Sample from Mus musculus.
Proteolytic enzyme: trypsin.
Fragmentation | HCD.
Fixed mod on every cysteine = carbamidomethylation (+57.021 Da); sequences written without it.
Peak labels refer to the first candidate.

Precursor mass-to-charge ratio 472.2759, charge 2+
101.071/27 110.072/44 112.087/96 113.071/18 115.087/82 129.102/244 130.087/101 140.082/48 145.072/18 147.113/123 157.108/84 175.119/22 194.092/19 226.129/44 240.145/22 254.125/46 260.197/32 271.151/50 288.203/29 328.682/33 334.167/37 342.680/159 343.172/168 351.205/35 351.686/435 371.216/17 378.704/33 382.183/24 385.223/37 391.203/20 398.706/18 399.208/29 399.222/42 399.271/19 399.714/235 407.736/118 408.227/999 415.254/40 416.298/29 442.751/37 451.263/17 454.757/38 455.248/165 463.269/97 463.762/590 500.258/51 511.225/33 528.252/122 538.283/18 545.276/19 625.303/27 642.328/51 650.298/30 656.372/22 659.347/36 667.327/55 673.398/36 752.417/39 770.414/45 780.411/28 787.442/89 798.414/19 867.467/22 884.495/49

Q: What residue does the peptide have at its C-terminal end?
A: Lysine, i.e. K.

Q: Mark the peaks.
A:
mz,ion
147.113,y1
260.197,y2
416.298,y3
673.398,y5
787.442,y6
271.151,b2
399.208,b3
528.252,b4
342.680,b5 2+
399.222,b6 2+
129.102,y1-H2O
130.087,y1-NH3
399.271,y3-NH3
656.372,y5-NH3
770.414,y6-NH3
385.223,y6-H2O 2+
254.125,b2-NH3
382.183,b3-NH3
511.225,b4-NH3
667.327,b5-NH3
334.167,b5-NH3 2+
780.411,b6-NH3
371.216,a3
500.258,a4
463.269,precursor-H2O 2+
463.762,precursor-NH3 2+
101.071,Q immonium
112.087,R-NH3 immonium

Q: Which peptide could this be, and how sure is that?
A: {"RNQERLK": "99%"}

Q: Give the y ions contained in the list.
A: y1, y2, y3, y5 and y6.